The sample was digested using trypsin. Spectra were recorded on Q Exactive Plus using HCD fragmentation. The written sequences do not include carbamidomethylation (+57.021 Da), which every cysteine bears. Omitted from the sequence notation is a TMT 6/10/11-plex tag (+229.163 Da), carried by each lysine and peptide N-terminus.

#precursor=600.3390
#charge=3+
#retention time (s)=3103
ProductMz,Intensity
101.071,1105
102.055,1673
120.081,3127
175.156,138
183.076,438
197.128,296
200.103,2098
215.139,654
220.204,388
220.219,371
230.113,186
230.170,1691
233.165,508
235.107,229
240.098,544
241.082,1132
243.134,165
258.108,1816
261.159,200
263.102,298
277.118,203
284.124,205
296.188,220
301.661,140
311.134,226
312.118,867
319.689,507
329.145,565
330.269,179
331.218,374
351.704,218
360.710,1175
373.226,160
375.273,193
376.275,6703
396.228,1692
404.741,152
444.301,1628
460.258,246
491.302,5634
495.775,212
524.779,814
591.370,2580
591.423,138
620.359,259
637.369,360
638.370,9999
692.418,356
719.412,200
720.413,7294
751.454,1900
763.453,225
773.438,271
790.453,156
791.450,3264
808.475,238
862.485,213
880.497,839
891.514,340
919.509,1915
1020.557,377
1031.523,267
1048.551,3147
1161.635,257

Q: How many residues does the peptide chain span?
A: Residue count: 11.

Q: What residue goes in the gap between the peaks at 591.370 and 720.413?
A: gap=129.043; residue=glutamate (E); residue mass=129.043

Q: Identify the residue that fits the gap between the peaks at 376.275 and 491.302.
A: Delta = 115.027; match: aspartate (D) (residue mass 115.027).

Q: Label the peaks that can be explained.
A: 376.28 y1 | 491.30 y2 | 638.37 y3 | 319.69 y3++ | 751.45 y4 | 880.50 y5 | 331.22 b1 | 444.30 b2 | 591.37 b3 | 720.41 b4 | 791.45 b5 | 919.51 b6 | 1048.55 b7 | 1161.64 b8 | 620.36 y3-H2O | 862.49 y5-H2O | 495.78 y6-H2O++ | 773.44 b5-H2O | 1031.52 b7-NH3 | 692.42 a4 | 763.45 a5 | 891.51 a6 | 1020.56 a7 | 200.10 int. AQ | 215.14 int. EI-CO | 230.11 int. QE-CO | 233.17 int. LF-CO | 235.11 int. FD-CO | 240.10 int. QE-H2O | 243.13 int. EI | 258.11 int. QE | 261.16 int. LF | 263.10 int. FD | 277.12 int. FE | 311.13 int. EAQ-H2O | 329.15 int. EAQ | 101.07 immonium Q | 102.06 immonium E | 120.08 immonium F | 230.17 tag ion

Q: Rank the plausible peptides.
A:
1. TLFEAQEIFDK	99%

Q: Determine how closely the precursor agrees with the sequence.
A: The error is +1.8 ppm relative to the theoretical m/z of 600.3379.

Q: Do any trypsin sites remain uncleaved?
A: None present.

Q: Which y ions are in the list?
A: y1, y2, y3, y4 and y5.

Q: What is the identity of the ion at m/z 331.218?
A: Peak at m/z 331.218, assigned b1: the first residue (T), charge 1+.